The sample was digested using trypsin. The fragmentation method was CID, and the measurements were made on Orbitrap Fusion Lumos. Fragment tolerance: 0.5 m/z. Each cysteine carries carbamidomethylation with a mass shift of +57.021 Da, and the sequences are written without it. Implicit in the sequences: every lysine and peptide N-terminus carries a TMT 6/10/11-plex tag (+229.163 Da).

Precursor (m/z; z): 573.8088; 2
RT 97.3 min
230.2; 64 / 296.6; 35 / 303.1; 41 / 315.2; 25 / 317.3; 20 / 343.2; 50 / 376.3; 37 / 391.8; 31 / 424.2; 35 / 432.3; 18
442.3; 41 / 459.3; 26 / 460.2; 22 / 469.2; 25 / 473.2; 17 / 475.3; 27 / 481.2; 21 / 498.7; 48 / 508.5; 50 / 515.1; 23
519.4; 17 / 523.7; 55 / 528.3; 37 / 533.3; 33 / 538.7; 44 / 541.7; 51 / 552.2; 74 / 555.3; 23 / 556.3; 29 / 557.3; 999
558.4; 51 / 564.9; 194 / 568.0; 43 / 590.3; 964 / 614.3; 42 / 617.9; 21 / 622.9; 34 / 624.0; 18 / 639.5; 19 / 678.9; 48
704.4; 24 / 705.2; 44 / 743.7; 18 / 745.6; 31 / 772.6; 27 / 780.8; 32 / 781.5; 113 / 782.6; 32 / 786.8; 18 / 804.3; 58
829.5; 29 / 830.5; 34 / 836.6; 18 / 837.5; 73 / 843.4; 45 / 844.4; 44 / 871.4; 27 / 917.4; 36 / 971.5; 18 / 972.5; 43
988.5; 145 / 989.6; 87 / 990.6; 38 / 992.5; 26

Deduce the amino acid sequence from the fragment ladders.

Since the precursor at m/z 573.8088 has charge 2+, its neutral mass is 1145.603 Da.

y series from the C-terminal end, starting value H2O + H+ (19.018):
y 533.3: +514.3 = residues left unassigned
y 590.3: +57.0 = G
y 705.2: +114.9 = D
y 804.3: +99.1 = V
Mass difference, last y ion to MH+: 342.3 = L/I with the terminal +229.16

The b ladder begins at 1.007 (a proton) and is read from the N-terminus:
b1 343.2: +342.2 = L/I with the terminal +229.16
b2 442.3: +99.1 = V
b3 557.3: +115.0 = D
b4 614.3: +57.0 = G
b6 871.4: +257.1 = a mass that would fit A + W, or C(+57.02) + P, or E + Q, or R + T
b7 972.5: +101.1 = T
Step from the final b ion to the whole peptide (MH+ - H2O): 156.1 = R

The steps fix LVDG[257.1]TR, where a mass stands for residues that they leave open. L = Leu or Ile.

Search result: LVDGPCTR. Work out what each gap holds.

257.1: PC(cam), 257.083 by calculation
Peptide mass: 1145.607 Da (calculated).

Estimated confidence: secure, 99%
Peak labels: 315.2 (a1), 343.2 (b1), 424.2 (b2-H2O), 442.3 (b2), 533.3 (y4), 557.3 (b3), 558.4 (b3 isotope), 564.9 (precursor-H2O 2+), 590.3 (y5), 614.3 (b4), 705.2 (y6), 804.3 (y7), 843.4 (a6), 871.4 (b6), 972.5 (b7)